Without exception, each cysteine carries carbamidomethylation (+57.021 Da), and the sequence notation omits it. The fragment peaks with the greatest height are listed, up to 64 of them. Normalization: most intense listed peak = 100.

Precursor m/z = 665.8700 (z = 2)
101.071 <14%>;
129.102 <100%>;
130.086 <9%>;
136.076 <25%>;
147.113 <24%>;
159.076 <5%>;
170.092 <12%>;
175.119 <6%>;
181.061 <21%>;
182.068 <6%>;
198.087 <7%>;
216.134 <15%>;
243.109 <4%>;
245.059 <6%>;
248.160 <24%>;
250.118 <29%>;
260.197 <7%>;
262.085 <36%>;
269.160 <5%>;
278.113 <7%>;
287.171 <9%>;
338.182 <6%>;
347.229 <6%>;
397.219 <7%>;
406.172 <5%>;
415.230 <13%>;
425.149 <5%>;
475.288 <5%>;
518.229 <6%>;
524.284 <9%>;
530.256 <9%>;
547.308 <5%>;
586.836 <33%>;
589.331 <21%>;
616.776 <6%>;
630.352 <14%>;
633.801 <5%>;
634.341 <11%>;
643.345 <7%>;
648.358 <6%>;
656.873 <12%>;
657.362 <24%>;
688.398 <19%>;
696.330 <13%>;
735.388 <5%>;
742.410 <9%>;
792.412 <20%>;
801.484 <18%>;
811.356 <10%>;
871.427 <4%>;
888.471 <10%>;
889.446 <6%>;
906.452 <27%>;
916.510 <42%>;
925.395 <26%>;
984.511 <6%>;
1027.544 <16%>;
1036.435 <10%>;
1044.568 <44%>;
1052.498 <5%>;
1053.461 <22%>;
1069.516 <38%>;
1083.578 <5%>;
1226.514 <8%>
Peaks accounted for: 147.113 is y1 +K | 248.160 is y2 +T | 347.229 is y3 +V | 475.288 is y4 +Q | 589.331 is y5 +N | 688.398 is y6 +V | 801.484 is y7 +L | 916.510 is y8 +D | 1044.568 is y9 +Q | 586.836 is y10²⁺ +K | 630.352 is y11²⁺ +S | 159.076 is b2 +AS | 287.171 is b3 +K | 415.230 is b4 +Q | 530.256 is b5 +D | 643.345 is b6 +L | 742.410 is b7 +V | 984.511 is b9 +NQ | 1083.578 is b10 +V | 129.102 is y1-H2O | 130.086 is y1-NH3 | 1027.544 is y9-NH3 | 269.160 is b3-H2O | 397.219 is b4-H2O | 657.362 is prec-NH3²⁺ | 216.134 is int(SK) | 243.109 is int(NQ) | 101.071 is immonium Q
Peptide: ASKQDLVNQVTK
Estimated confidence: 99%
Mods: none
Calculated mass: 1329.7252 Da
Precursor mass error: +0.2 ppm
Intensity explained: 53%
Bond coverage: 11 of 11
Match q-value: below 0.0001
Stretches of unproven order: none
Probably mixed in: NM(ox)YNGTSGTELK (2+), giving 260.197 is y2 | 262.085 is b2 | 425.149 is b3 | 547.308 is y5 | 634.341 is y6 | 735.388 is y7 | 792.412 is y8 | 906.452 is y9 | 1069.516 is y10

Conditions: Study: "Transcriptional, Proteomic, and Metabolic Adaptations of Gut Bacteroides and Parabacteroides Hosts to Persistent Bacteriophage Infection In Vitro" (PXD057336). Pellets and lyophilized supernatants were lysed in SDS/TEAB, reduced with DTT, alkylated with IAA and trypsin-digested on S-Trap columns. 1D nanoLC-MS/MS ran on a 75 cm C18 column with a 140 min gradient on an Orbitrap Exploris 480, top-15 DDA. Digestion of the proteins employed trypsin. The fragmentation method was HCD, and the measurements were made on Orbitrap Exploris 480.